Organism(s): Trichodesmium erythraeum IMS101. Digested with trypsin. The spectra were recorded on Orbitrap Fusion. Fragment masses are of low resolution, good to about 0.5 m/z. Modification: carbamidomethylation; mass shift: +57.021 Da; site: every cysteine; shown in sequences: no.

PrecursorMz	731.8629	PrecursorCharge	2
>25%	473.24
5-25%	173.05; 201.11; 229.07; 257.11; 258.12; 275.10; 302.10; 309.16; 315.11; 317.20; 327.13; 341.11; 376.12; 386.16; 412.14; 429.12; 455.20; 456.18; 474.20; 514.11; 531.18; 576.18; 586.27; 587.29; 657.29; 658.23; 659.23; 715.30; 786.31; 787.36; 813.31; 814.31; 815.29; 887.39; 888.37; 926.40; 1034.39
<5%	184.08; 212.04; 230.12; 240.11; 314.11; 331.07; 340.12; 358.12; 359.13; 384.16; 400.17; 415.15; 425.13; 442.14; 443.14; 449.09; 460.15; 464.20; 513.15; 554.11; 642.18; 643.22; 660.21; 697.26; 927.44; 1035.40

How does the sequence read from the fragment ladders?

The precursor ion (m/z 731.8629, charge 2+) has a neutral mass of 1461.711 Da.

y ladder from the C-terminus, baseline water + proton = 19.018:
y2 275.10: +256.08 = a gap consistent with K/Q + K/Q
y3 376.12: +101.02 = T
y4 473.24: +97.12 = P
y5 586.27: +113.03 = L/I
y6 715.30: +129.03 = E
y7 786.31: +71.01 = A
y8 887.39: +101.08 = T
y9 1034.39: +147.00 = F
Interval from the last y ion to the full peptide (MH+): 428.33 = residues not identified by this step

b ions in order from the N-terminus, measured from a proton (1.007):
b2 201.11: +200.10 = tentatively A + E, or L/I + S, or T + V, order unknown
b3 315.11: +114.00 = N
b4 429.12: +114.01 = N
b5 576.18: +147.06 = F

These singly charged ions give only part of the sequence: <gap 200.10>NNFTAELPT<gap 256.08>. Read L as L or I.

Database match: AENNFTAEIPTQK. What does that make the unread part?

- AE: calculated 200.080, observed 200.10
- QK: calculated 256.154, observed 256.08
Whole peptide: calculated 1461.710 Da, measured 1461.711.

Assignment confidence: 99%
Peaks accounted for: 275.10 -> y(2), 376.12 -> y(3), 473.24 -> y(4), 586.27 -> y(5), 715.30 -> y(6), 786.31 -> y(7), 887.39 -> y(8), 1034.39 -> y(9), 201.11 -> b(2), 315.11 -> b(3), 429.12 -> b(4), 576.18 -> b(5), 257.11 -> y(2)-H2O, 258.12 -> y(2)-NH3, 455.20 -> y(4)-H2O, 697.26 -> y(6)-H2O, 412.14 -> b(4)-NH3, 173.05 -> a(2), 474.20 -> y(4) M+1, 587.29 -> y(5) M+1, 787.36 -> y(7) M+1, 888.37 -> y(8) M+1, 1035.40 -> y(9) M+1